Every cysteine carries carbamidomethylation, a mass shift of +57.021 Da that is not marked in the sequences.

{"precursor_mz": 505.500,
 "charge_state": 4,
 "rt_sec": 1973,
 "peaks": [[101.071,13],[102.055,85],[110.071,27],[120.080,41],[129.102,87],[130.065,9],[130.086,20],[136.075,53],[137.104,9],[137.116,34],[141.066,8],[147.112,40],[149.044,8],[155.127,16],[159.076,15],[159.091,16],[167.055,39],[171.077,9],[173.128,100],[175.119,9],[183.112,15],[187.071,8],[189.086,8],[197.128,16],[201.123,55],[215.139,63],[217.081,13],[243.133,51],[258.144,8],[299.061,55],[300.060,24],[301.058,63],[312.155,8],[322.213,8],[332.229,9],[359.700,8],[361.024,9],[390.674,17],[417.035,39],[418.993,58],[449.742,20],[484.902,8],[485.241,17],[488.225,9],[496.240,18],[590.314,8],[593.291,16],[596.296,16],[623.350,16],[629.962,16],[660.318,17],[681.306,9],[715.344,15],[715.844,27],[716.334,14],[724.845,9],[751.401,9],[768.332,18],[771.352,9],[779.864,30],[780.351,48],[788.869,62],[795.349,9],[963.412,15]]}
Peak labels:
147.11 y1+
332.23 y3+
590.31 y5+
660.32 y11++
788.87 y13++
243.13 b2+
715.34 b12++
779.86 b13++
129.10 y1-H2O+
130.09 y1-NH3+
780.35 y13-NH3++
312.16 b3-H2O+
771.35 b13-NH3++
215.14 a2+
101.07 Imm-Q
102.06 Imm-E
715.84 b12++ 13C
Candidate: IESLEQEKVDEEEEGKK (99%)
Modified residues: none
Intensity explained: 37%
Residues whose order the peaks leave open: I1-E2, S3-L4, E5-Q6, E7-E12, G15-K16

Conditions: Species of origin: Homo sapiens. Digestion protease: trypsin. Fragmentation = HCD.